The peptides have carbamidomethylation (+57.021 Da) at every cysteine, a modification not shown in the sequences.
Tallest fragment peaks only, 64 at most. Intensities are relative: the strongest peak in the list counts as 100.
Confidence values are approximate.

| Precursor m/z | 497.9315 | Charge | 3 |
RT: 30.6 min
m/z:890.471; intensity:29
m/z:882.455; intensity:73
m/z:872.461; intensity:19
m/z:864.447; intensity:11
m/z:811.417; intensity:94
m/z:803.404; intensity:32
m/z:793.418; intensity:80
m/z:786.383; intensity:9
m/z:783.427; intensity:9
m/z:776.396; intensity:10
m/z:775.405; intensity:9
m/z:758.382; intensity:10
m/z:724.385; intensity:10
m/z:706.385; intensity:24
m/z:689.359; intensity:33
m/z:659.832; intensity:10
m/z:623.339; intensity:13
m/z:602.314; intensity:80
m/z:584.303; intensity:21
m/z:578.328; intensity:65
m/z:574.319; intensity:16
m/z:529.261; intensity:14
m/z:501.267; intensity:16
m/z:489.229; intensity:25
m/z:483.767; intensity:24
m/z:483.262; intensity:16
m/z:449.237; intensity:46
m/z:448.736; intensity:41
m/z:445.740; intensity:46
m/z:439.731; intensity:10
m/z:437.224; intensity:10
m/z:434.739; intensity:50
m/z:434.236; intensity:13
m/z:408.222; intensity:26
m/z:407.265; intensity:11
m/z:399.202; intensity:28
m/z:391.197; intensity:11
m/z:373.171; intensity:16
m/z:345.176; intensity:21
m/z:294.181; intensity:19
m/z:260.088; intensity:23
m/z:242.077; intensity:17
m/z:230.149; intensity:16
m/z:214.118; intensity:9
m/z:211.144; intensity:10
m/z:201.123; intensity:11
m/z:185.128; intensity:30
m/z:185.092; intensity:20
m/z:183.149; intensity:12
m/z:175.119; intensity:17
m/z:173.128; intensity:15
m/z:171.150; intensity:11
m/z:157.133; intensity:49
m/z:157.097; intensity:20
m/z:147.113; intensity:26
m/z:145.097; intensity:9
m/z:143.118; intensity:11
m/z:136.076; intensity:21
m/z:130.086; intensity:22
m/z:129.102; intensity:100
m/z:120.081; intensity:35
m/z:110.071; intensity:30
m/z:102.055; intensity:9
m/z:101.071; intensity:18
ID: TKDSGLPSQGLNFK
Certainty: very strong
Formula: C65H106N18O22
Calculated monoisotopic mass: 1490.7729 Da
Error: -0.2 ppm
Explained intensity: 54%
Cleavages seen: 10 of 13
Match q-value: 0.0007
Precursor neutral mass: 1490.773 Da
Order not shown by the fragments: T1-K2, S4-G5, G10-L11
Peaks accounted for: 147.113 -> y1+ | 294.181 -> y2+ | 408.222 -> y3+ | 578.328 -> y5+ | 706.385 -> y6+ | 793.418 -> y7+ | 890.471 -> y8+ | 445.740 -> y8++ | 230.149 -> b2+ | 345.176 -> b3+ | 489.229 -> b5+ | 602.314 -> b6+ | 129.102 -> y1-H2O+ | 130.086 -> y1-NH3+ | 391.197 -> y3-NH3+ | 689.359 -> y6-NH3+ | 775.405 -> y7-H2O+ | 776.396 -> y7-NH3+ | 872.461 -> y8-H2O+ | 437.224 -> y8-NH3++ | 584.303 -> b6-H2O+ | 574.319 -> a6+ | 157.097 -> internal PS-CO | 183.149 -> internal LP-CO | 185.092 -> internal PS | 211.144 -> internal LP | 242.077 -> internal DSG-H2O | 260.088 -> internal DSG | 373.171 -> internal DSGL | 101.071 -> Imm-Q | 120.081 -> Imm-F

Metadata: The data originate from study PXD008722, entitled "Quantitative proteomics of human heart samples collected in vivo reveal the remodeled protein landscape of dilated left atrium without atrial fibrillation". The specimen is from Homo sapiens. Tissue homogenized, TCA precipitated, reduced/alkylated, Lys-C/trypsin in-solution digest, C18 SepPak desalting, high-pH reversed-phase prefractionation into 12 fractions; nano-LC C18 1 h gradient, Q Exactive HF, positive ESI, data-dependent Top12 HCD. Recorded for this sample: material: right atrium biopsy; clinical group: mitral valve regurgitation; fraction: 2. The protease used was trypsin. Fragmentation by HCD.